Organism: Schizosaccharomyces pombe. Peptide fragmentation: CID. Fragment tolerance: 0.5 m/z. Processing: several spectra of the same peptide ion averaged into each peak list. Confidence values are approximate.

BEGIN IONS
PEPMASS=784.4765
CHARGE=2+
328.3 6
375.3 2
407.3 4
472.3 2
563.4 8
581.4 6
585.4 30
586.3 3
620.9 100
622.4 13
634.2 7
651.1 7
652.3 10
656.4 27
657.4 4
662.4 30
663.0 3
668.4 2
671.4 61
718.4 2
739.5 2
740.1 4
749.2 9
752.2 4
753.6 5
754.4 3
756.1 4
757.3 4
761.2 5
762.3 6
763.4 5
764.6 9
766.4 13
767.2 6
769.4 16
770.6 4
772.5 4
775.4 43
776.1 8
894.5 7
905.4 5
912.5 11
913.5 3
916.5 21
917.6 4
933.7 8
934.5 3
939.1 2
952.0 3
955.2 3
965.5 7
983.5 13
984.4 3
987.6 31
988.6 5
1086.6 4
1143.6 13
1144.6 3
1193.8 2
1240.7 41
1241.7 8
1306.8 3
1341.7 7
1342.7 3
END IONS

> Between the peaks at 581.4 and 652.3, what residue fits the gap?
The step is 70.9; alanine (A) has residue mass 71.0 and matches it.

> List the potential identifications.
#1 ILTPGVAFLAPIIDK 99%

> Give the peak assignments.
328.3: b3; 375.3: y3; 407.3: b4-H2O; 581.4: b6; 585.4: y5; 586.3: y5 M+1; 620.9: y12 2+; 652.3: b7; 656.4: y6; 657.4: y6 M+1; 662.4: y13-H2O 2+; 671.4: y13 2+; 769.4: y7; 770.6: y7 M+1; 775.4: p-H2O 2+; 894.5: b9-H2O; 912.5: b9; 913.5: b9 M+1; 916.5: y8; 917.6: y8 M+1; 965.5: b10-H2O; 983.5: b10; 984.4: b10 M+1; 987.6: y9; 988.6: y9 M+1; 1086.6: y10; 1143.6: y11; 1144.6: y11 M+1; 1193.8: b12; 1240.7: y12; 1241.7: y12 M+1; 1306.8: b13; 1341.7: y13; 1342.7: y13 M+1

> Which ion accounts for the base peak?
What appears at m/z 620.9 is y12 2+, namely the last 12 residues (PGVAFLAPIIDK), charge 2+.